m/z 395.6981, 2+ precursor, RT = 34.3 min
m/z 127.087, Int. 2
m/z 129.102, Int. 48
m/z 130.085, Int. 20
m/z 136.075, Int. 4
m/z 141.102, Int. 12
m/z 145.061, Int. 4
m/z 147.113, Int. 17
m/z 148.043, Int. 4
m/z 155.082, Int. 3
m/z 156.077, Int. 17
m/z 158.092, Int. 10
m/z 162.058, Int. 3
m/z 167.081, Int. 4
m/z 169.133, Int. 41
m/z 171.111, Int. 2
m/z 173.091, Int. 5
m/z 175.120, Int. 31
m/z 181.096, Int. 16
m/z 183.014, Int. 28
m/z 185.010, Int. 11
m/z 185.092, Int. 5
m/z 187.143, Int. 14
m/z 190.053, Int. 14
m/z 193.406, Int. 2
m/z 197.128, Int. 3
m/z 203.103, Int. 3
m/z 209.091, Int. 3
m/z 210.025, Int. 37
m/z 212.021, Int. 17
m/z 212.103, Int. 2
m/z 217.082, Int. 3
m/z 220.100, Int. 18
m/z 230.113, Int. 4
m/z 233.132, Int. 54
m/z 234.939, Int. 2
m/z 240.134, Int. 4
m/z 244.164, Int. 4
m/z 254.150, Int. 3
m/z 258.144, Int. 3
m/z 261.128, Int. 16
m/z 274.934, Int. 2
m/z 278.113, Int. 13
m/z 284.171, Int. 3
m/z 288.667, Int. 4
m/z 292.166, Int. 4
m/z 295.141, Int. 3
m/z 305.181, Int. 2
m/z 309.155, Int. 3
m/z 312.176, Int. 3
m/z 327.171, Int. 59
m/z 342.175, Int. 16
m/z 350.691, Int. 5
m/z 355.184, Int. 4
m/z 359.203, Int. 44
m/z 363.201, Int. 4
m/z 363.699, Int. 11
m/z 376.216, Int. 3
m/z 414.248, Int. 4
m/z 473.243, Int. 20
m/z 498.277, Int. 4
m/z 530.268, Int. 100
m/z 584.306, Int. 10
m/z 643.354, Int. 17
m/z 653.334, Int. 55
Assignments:
y1 +R	175.120
y3 +PS	359.203
y4 +N	473.243
y5 +G	530.268
y6 +L	643.354
b2 +M(+15.99)L	261.128
y1-NH3	158.092
y3-NH3	342.175
b2-CH4SO	197.128
b3-CH4SO	254.150
a2	233.132
precursor-CH4SO++	363.699
Best hit: M(+15.99)LGNPSR
Conf.: confident, 99%
Competing matches: none found
Molecular formula: C31H55N11O11S
Theoretical neutral mass: 789.3803 Da
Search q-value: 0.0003
Protein match: Peptidyl-prolyl cis-trans isomerase FKBP8 (FKBP8, Q14318)
Residues: 367-373
Protein's organism: Homo sapiens
Neutral mass: 789.382 Da
Stretches of unproven order: P5-S6

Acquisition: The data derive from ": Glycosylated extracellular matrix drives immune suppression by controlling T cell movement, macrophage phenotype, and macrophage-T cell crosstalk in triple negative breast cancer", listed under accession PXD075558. The sample was obtained from Homo sapiens. The sample was digested using trypsin. The mass spectrometer used for acquisition was Q Exactive.